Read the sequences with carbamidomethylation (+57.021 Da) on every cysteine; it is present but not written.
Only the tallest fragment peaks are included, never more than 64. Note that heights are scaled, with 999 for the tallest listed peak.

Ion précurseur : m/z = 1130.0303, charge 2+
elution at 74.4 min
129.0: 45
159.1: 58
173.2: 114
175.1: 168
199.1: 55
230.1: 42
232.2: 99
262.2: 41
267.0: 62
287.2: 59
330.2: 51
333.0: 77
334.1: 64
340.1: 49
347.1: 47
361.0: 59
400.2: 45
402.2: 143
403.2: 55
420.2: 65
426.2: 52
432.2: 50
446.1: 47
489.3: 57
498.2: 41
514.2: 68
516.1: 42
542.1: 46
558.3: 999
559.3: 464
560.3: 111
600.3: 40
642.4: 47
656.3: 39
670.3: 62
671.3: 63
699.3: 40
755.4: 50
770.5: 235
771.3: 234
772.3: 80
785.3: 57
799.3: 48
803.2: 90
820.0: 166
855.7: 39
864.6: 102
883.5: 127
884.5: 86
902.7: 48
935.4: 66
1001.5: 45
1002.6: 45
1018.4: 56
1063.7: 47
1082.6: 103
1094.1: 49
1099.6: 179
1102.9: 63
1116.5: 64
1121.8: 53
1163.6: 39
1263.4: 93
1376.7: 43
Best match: GFQSIHESDMMLLPDPNTAR, probability 99%
Chemical formula: C96H151N27O32S2; Calculated monoisotopic mass: 2258.0460 Da; Matched intensity: 46%; Backbone bonds with an ion: 10 of 19; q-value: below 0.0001; From protein: Glutamine synthetase (glnA, A0R079); Location: 60-79; Species: Mycolicibacterium smegmatis; Measured neutral mass: 2258.046 Da; Order not shown by the fragments: G1-S4, I5-H6, S8-D9, P14-D15, P16-N17, T18-A19
What each peak is:
129.0: 45 "?"
159.1: 58 "?"
173.2: 114 "?"
175.1: 168 "y_1"
199.1: 55 "?"
230.1: 42 "?"
232.2: 99 "?"
262.2: 41 "?"
267.0: 62 "?"
287.2: 59 "?"
330.2: 51 "y_3-17"
333.0: 77 "?"
334.1: 64 "?"
340.1: 49 "?"
347.1: 47 "y_3"
361.0: 59 "?"
400.2: 45 "?"
402.2: 143 "b_4-18"
403.2: 55 "?"
420.2: 65 "b_4"
426.2: 52 "?"
432.2: 50 "?"
446.1: 47 "?"
489.3: 57 "?"
498.2: 41 "?"
514.2: 68 "?"
516.1: 42 "?"
542.1: 46 "?"
558.3: 999 "y_5"
559.3: 464 "y_5 isotope"
560.3: 111 "?"
600.3: 40 "?"
642.4: 47 "a_6"
656.3: 39 "y_6-17"
670.3: 62 "b_6"
671.3: 63 "?"
699.3: 40 "?"
755.4: 50 "?"
770.5: 235 "y_7"
771.3: 234 "?"
772.3: 80 "?"
785.3: 57 "?"
799.3: 48 "b_7"
803.2: 90 "?"
820.0: 166 "?"
855.7: 39 "?"
864.6: 102 "?"
883.5: 127 "y_8"
884.5: 86 "y_8 isotope"
902.7: 48 "?"
935.4: 66 "?"
1001.5: 45 "b_9"
1002.6: 45 "?"
1018.4: 56 "?"
1063.7: 47 "?"
1082.6: 103 "?"
1094.1: 49 "?"
1099.6: 179 "?"
1102.9: 63 "?"
1116.5: 64 "?"
1121.8: 53 "?"
1163.6: 39 "?"
1263.4: 93 "b_11"
1376.7: 43 "b_12"

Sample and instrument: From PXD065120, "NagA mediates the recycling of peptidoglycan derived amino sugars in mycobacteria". The origin of the sample is Mycolicibacterium smegmatis. Sample details: material: whole cells; medium: Middlebrook 7H9; time: mid-exponential phase (OD600 0.8); genotype: nagA deletion mutant. Enzymatic digestion was performed using trypsin. The spectra were recorded on Orbitrap Fusion. Expect fragment mass errors of up to 0.5 m/z.